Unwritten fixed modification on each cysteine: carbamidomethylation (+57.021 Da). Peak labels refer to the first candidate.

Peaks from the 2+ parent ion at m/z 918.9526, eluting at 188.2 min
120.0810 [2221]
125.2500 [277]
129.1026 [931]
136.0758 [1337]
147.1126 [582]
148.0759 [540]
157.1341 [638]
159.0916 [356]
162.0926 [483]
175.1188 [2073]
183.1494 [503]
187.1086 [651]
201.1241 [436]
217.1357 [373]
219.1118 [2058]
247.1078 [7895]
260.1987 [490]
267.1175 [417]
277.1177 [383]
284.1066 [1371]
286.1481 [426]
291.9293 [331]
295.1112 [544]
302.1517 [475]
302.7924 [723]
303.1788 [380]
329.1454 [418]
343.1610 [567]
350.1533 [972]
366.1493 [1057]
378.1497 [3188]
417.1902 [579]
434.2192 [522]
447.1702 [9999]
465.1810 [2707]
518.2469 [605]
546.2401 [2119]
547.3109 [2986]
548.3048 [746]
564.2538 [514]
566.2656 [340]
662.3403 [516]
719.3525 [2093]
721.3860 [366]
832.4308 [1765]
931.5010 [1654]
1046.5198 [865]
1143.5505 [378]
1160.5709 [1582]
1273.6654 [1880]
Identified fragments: y_1 +R (175.12) | y_2 +Q (303.18) | y_3 +M (434.22) | y_4 +L (547.31) | y_5 +D (662.34) | y_6 +G (719.35) | y_7 +L (832.43) | y_8 +V (931.50) | y_9 +D (1046.52) | y_10 +N (1160.57) | y_11 +L (1273.67) | b_2 +[Delta:H(2)C(2)]-YG (247.11) | b_3 +M (378.15) | b_4 +S (465.18) | b_5 +V (564.25) | y_2-17 (286.15) | y_3-17 (417.19) | y_10-17 (1143.55) | y_13-18^2 (721.39) | b_4-18 (447.17) | b_5-18 (546.24) | a_1 (162.09) | a_2 (219.11) | a_3 (350.15) | internal SV (187.11) | internal NDV (329.15) | internal LND (343.16) | imm(Y) (136.08)
Sequence: [Delta:H(2)C(2)]-YGMSVLNDVLGDLMQR
ID confidence: 0.90
PTMs: an acetaldehyde adduct on the N-terminus
Mass error: -0.2 ppm
Explained intensity: 78%
Cleavages seen: 14 of 15
Precursor neutral mass: 1835.891 Da
Order not fixed by the main ion series: Y1-G2

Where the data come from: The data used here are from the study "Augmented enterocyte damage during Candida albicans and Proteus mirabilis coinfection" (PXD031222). The study covers Candida albicans and Proteus mirabilis HI4320. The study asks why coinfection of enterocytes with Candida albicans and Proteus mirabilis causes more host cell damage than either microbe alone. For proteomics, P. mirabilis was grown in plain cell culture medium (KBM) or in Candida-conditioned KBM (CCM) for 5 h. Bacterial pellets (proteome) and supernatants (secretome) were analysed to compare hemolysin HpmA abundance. The sample: strain: HI4320; medium: KBM cell culture medium; treatment: none (unconditioned medium); time: 5 h. enzyme=trypsin. Run on Q Exactive HF.